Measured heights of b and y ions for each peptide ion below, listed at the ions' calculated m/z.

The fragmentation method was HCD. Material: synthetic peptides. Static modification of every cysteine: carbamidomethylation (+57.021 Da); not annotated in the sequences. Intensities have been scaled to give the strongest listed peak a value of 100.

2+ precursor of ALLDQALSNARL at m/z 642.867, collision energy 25
185.128  70 "b_2"
288.203  11 "y_2"
298.213  28 "b_3"
359.240  12 "y_3"
413.239  23 "b_4"
436.751  10 "y_8(2+)"
473.283  25 "y_4"
494.265  6 "y_9(2+)"
541.298  24 "b_5"
550.807  52 "y_10(2+)"
560.315  100 "y_5"
577.320  20 "b_11(2+)"
607.349  9 "y_11(2+)"
612.335  38 "b_6"
673.399  83 "y_6"
725.419  15 "b_7"
744.436  71 "y_7"
812.451  4 "b_8"
872.495  35 "y_8"
926.494  1 "b_9"
987.522  65 "y_9"
997.531  3 "b_10"
1100.606  30 "y_10"

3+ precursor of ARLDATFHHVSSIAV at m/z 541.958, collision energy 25
118.086  36 "y_1"
189.123  41 "y_2"
456.257  2 "b_4"
525.267  11 "b_9(2+)"
574.802  21 "b_10(2+)"
618.318  16 "b_11(2+)"
661.834  54 "b_12(2+)"
718.376  48 "b_13(2+)"
753.894  100 "b_14(2+)"
912.469  4 "b_8"

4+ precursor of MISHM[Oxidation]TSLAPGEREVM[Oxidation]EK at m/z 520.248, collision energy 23
147.113  2 "y_1"
245.132  9 "b_2"
308.633  1 "b_5(2+)"
359.157  1 "b_6(2+)"
364.178  6 "y_9(3+)"
402.673  4 "b_7(2+)"
459.215  4 "b_8(2+)"
494.733  2 "b_9(2+)"
497.237  1 "y_8(2+)"
537.257  2 "y_14(3+)"
545.763  38 "y_9(2+)"
581.282  17 "y_10(2+)"
582.943  4 "y_15(3+)"
611.954  100 "y_16(3+)"
637.824  19 "y_11(2+)"
649.648  61 "y_17(3+)"
681.340  6 "y_12(2+)"
731.864  7 "y_13(2+)"
804.338  4 "b_7"
805.382  7 "y_14(2+)"
917.422  1 "b_8"
988.459  1 "b_9"

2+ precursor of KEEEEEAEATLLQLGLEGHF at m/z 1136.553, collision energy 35
258.145  20 "b_2"
303.145  92 "y_2"
360.167  76 "y_3"
387.187  22 "b_3"
489.209  53 "y_4"
516.230  19 "b_4"
573.743  3 "b_10(2+)"
602.293  24 "y_5"
630.286  4 "b_11(2+)"
645.273  21 "b_5"
659.315  100 "y_6"
686.828  2 "b_12(2+)"
772.399  64 "y_7"
774.315  26 "b_6"
835.910  2 "b_15(2+)"
845.352  28 "b_7"
900.457  23 "y_8"
974.395  27 "b_8"
1013.541  36 "y_9"
1045.432  19 "b_9"
1054.013  3 "b_19(2+)"
1126.625  18 "y_10"
1146.480  17 "b_10"
1227.673  17 "y_11"
1259.564  14 "b_11"
1298.710  20 "y_12"
1372.648  7 "b_12"
1427.753  5 "y_13"
1498.790  3 "y_14"

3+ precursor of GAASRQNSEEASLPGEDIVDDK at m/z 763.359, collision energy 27
200.103  1 "b_3"
262.140  4 "y_2"
377.167  3 "y_3"
451.210  3 "b_9(2+)"
476.235  4 "y_4"
494.235  38 "y_9(2+)"
515.731  11 "b_10(2+)"
550.777  5 "y_10(2+)"
551.250  11 "b_11(2+)"
571.295  2 "b_6"
589.319  3 "y_5"
594.766  11 "b_12(2+)"
651.308  2 "b_13(2+)"
685.338  3 "b_7"
704.346  2 "y_6"
772.370  3 "b_8"
833.389  2 "y_7"
890.410  7 "y_8"
901.412  6 "b_9"
987.463  100 "y_9"
1030.455  3 "b_10"
1100.547  4 "y_10"
1187.579  5 "y_11"
1188.524  9 "b_12"
1258.616  1 "y_12"
1301.608  13 "b_13"